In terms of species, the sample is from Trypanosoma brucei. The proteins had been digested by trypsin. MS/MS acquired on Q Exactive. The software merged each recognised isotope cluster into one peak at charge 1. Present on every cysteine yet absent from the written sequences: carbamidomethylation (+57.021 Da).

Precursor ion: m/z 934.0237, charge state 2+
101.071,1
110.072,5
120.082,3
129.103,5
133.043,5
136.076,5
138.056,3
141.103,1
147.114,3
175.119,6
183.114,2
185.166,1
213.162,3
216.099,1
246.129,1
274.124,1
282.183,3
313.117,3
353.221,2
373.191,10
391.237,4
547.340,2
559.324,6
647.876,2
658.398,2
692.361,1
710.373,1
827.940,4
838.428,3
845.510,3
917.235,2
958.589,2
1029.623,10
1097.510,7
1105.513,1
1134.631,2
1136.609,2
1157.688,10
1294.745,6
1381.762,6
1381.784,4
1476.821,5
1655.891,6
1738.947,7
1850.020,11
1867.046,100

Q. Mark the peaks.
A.
* 147.11 = y1 +K
* 391.24 = y3 +PF
* 547.34 = y4 +R
* 845.51 = y7 +NAL
* 958.59 = y8 +L
* 1029.62 = y9 +A
* 1157.69 = y10 +Q
* 1294.75 = y11 +H
* 647.88 = y11++
* 1381.76 = y12 +S
* 827.94 = y14++ +CI
* 213.16 = b2 +VL
* 373.19 = b3 +C
* 710.37 = b6 +ISH
* 838.43 = b7 +Q
* 1136.61 = b10 +ALN
* 1476.82 = b13 +ALR
* 129.10 = y1-H2O
* 692.36 = b6-H2O
* 185.17 = a2
* 1867.05 = p
* 101.07 = Q immonium
* 110.07 = H immonium
* 120.08 = F immonium
* 133.04 = C(cam) immonium

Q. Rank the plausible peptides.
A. VLCISHQALNALRPFK
Confidence: very strong, 99%
Other possibilities: none close

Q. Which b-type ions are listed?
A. b2, b3, b6, b7, b10 and b13.

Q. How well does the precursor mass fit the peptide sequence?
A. Referenced to the computed m/z of 934.0222, the error is +1.6 ppm.